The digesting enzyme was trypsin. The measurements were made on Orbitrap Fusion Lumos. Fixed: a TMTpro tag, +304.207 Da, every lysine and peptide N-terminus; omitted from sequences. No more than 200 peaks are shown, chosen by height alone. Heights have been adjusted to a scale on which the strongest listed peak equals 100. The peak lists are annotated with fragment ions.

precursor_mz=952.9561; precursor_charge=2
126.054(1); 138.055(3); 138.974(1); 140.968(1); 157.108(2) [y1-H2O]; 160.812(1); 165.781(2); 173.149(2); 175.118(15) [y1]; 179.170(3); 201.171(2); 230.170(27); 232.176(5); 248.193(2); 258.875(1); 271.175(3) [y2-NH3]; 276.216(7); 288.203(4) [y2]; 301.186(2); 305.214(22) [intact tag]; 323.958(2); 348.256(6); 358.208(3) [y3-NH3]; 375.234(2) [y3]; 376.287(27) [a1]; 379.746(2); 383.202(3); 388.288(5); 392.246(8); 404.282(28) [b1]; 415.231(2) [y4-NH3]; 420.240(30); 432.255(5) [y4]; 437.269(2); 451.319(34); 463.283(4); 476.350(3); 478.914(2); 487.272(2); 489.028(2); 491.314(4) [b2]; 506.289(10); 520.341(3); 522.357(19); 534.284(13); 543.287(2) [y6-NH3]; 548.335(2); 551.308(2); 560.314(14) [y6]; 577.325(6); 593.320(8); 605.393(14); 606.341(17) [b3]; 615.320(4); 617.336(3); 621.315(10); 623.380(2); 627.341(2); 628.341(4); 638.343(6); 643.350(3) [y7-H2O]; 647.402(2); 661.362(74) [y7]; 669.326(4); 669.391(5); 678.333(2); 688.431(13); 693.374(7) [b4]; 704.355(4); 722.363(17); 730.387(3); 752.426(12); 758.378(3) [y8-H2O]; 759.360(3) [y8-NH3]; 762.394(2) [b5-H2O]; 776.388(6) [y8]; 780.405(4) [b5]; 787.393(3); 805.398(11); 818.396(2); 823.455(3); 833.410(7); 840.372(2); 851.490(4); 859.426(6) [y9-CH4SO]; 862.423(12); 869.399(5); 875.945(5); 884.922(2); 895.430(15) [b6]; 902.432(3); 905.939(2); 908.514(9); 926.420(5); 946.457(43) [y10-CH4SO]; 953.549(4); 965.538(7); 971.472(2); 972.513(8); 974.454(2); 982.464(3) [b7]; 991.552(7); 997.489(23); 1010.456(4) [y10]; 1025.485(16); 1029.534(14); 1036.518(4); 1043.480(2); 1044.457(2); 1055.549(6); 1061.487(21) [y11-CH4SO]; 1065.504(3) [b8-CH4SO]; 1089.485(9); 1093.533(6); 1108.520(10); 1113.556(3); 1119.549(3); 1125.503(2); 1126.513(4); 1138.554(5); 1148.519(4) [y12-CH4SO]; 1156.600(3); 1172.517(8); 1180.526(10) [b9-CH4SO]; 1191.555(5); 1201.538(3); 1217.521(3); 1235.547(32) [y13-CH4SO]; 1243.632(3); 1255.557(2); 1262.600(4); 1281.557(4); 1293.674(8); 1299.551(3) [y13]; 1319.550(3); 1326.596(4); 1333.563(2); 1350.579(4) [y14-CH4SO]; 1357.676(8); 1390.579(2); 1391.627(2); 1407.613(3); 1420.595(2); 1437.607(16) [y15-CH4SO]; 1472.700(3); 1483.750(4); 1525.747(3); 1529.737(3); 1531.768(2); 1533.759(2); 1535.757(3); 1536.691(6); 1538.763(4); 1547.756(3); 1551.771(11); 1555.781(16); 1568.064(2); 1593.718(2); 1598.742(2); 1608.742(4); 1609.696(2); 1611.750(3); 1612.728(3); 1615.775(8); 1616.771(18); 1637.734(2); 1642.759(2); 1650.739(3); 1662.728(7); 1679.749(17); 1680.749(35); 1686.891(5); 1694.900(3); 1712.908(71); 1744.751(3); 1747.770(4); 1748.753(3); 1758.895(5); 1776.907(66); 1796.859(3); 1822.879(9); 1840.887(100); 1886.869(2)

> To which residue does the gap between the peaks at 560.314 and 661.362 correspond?
Difference 101.048, in line with threonine (T) (residue mass 101.048).

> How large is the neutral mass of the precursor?
With 1.00728 as the proton mass, (m/z − 1.00728) × 2 = 1903.898 Da.

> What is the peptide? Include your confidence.
- VSDSSDSM(+15.99)DTGAGSIR [0.90]

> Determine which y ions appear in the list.
y1, y2, y3, y4, y6, y7, y8, y10 and y13.

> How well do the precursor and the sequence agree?
Taking 952.9450 as the calculated m/z, the error equals +11.7 ppm.

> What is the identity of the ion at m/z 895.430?
mz=895.430; ion=b6; description=the first 6 residues (VSDSSD), charge 1+

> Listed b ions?
b1, b2, b3, b4, b5, b6 and b7.